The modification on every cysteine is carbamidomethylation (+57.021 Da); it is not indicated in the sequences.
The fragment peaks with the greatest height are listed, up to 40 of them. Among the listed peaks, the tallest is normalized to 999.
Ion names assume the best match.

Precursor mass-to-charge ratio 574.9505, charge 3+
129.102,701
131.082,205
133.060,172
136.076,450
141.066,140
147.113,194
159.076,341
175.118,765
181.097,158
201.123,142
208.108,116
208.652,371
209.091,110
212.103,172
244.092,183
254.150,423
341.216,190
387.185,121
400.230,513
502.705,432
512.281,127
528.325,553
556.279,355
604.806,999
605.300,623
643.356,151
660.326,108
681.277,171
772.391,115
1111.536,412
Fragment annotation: 131.082 -> a2, 141.066 -> b2-18, 159.076 -> b2, 175.118 -> y1, 212.103 -> internal PN, 244.092 -> internal DQ, 254.150 -> b3-18, 387.185 -> b4, 400.230 -> y4, 528.325 -> y5, 556.279 -> y10^2+, 604.806 -> y11^2+, 643.356 -> y6, 660.326 -> y12-17^2+, 772.391 -> y7, 1111.536 -> y10
Peptide matches:
#1 GTLDQPPNQEDKPGAR (99%)
Molecular formula: C71H115N23O27
Monoisotopic mass: 1721.8333 Da
Precursor error: -2.1 ppm
Matched intensity: 58%
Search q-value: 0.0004
Protein match: CRACD-like protein (CRACDL, Q6NV74)
Species: Homo sapiens
Residues whose order the peaks leave open: G1-T2, L3-D4, P7-Q9, P13-A15

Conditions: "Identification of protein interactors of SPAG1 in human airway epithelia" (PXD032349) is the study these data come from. The sample originates from Homo sapiens. The peptides result from digestion with trypsin. Instrument used: Q Exactive HF. Fragmentation used: HCD.